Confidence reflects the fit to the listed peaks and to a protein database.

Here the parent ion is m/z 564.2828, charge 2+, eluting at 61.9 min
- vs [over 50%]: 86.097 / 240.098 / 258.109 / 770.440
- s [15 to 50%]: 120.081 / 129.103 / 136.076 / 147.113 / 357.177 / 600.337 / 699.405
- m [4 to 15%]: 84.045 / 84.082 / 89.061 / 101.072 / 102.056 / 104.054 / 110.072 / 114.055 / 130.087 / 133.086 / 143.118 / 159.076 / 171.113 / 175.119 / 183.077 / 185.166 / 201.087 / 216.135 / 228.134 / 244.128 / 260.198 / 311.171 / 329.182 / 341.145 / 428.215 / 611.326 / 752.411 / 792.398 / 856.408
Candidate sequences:
1. GTLGGMFGM[+15.9949]LK [90%]
2. GTLGGM[+15.9949]FGMLK [10%]
The peaks do not settle the modification site.
Modified residues: oxidation on M9; Theoretical neutral mass: 1126.5515 Da; Mass error: -0.4 ppm; Cleavages seen: 6 of 10; From protein: Signal recognition particle receptor subunit alpha (SRPRA, P08240); Taxon: Homo sapiens
Annotated peaks, assuming the first:
ion	m/z
y1	147.113
y2	260.198
y5	611.326
y8	856.408
b2	159.076
b4	329.182
y1-H2O	129.103
y1-NH3	130.087
b4-H2O	311.171
internal-LGG	228.134
imm K-NH3	84.082
imm L/I	86.097
imm M	104.054
imm F	120.081

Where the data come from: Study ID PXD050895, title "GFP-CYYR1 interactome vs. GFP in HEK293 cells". Source species: Homo sapiens. Recorded for this sample: strain: HEK293; material: cell lysate; extract: GFP-Trap affinity pull-down. Proteolysis: trypsin. These are HCD spectra acquired on Q Exactive HF-X.